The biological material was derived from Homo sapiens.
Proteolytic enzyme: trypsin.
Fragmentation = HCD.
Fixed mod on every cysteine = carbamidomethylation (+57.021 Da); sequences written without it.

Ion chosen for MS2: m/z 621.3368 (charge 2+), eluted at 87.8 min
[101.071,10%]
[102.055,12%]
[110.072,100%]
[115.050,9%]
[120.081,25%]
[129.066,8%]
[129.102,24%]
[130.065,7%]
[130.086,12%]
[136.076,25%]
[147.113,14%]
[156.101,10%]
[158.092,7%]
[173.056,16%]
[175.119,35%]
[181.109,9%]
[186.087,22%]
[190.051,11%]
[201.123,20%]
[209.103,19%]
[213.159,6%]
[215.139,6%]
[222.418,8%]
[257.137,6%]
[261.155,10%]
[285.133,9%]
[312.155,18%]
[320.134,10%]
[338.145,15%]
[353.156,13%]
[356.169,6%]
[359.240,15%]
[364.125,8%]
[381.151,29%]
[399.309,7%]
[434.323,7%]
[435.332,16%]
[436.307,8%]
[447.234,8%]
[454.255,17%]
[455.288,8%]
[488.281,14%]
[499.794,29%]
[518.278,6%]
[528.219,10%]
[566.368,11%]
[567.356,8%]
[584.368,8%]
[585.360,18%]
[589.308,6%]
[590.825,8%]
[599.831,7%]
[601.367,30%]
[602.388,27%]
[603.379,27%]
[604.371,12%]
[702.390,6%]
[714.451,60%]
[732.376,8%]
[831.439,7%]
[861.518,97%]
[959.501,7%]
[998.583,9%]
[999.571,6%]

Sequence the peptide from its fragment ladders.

The precursor's neutral mass is 1240.659 Da, given m/z 621.3368 and charge 2+.

y series, reading in from the C-terminus, initial value water plus a proton (19.018):
y1 175.119: +156.101 = R
y3 359.240: +184.121 = a gap (could be A + L/I, in either order)
y4 488.281: +129.041 = E
y5 601.367: +113.086 = L/I
y6 714.451: +113.084 = L/I
y7 861.518: +147.067 = F
y8 998.583: +137.065 = H
From the final y ion to the full peptide (MH+): 243.08 = a gap (could be D + Q, or E + N, or G + W, in either order)

Stepping through the b ions from the N-terminus, beginning from a proton (1.007):
b? 173.056: +172.049 = a gap (could be D + G, in either order)
b? 381.151: +208.095 = a gap (could be A + H, in either order)
b? 528.219: +147.068 = F

b 173.056 plus y 998.583 differs from the neutral mass plus two protons by 71.03 = A

The steps fix {172.049}AHFLLE{184.121}R, where a mass stands for residues that they leave open. Mass does not tell L from I, so L stands for either.

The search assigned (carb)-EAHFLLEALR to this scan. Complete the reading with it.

- (carb)-E: calculated 172.048, observed 172.049
- AL: calculated 184.121, observed 184.121
Peptide mass: 1240.656 Da (calculated).

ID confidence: 0.99
Assignments:
175.119 y1 +R
359.240 y3 +AL
488.281 y4 +E
601.367 y5 +L
714.451 y6 +L
861.518 y7 +F
998.583 y8 +H
499.794 y8++
173.056 b1 +(carb)-E
381.151 b3 +AH
528.219 b4 +F
158.092 y1-NH3
353.156 a3
181.109 internal-AH-CO
209.103 internal-AH
257.137 internal-HF-CO
285.133 internal-HF
356.169 internal-AHF
102.055 imm E
110.072 imm H
120.081 imm F